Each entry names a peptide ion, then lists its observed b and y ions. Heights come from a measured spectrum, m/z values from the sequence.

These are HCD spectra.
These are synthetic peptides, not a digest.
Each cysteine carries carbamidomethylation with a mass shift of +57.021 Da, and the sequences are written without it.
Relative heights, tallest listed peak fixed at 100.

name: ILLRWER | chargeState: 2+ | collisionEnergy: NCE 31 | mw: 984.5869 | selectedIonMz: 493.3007
Ion m/z	INTENSITY %	label
175.12	100.00	y1
227.18	45.46	b2
304.16	6.06	y2
323.67	5.05	y4++
380.22	15.15	y5++
436.76	19.19	y6++
490.24	29.30	y3
496.36	17.18	b4
646.34	3.03	y4
682.44	4.04	b5
759.43	7.07	y5
811.48	65.67	b6
872.51	2.02	y6

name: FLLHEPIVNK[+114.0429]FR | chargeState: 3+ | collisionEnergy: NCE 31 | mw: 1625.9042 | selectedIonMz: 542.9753
Ion m/z	INTENSITY %	label
175.12	10.00	y1
261.16	13.00	b2
282.67	3.00	y3++
320.68	1.00	b5++
322.19	30.00	y2
339.69	6.00	y4++
369.20	11.00	b6++
389.22	8.00	y5++
425.74	2.00	b7++
494.29	4.00	y7++
511.30	9.00	b4
564.33	25.00	y3
627.34	8.00	y9++
640.35	36.01	b5
653.37	3.00	b10++
678.37	100.00	y4
683.88	10.00	y10++
737.40	26.00	b6
740.43	3.00	y11++
777.44	50.00	y5
850.48	47.00	b7
890.52	2.00	y6
949.55	6.00	b8
987.57	18.99	y7
1063.59	2.00	b9
1116.62	7.00	y8

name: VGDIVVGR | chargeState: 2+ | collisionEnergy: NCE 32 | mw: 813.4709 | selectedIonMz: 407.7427
Ion m/z	INTENSITY %	label
157.10	18.99	b2
175.12	40.99	y1
232.14	14.00	y2
272.12	43.99	b3
331.21	40.99	y3
385.21	12.00	b4
430.28	74.02	y4
543.36	56.98	y5
658.39	39.99	y6
715.41	100.00	y7

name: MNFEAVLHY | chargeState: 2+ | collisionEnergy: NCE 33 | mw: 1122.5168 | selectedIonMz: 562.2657
Ion m/z	INTENSITY %	label
182.08	2.00	y1
246.09	66.02	b2
319.14	100.00	y2
393.16	10.00	b3
432.22	37.99	y3
439.72	2.00	y7++
531.29	15.00	y4
593.24	1.00	b5
602.33	50.00	y5
731.37	33.01	y6
878.44	40.99	y7
992.48	17.00	y8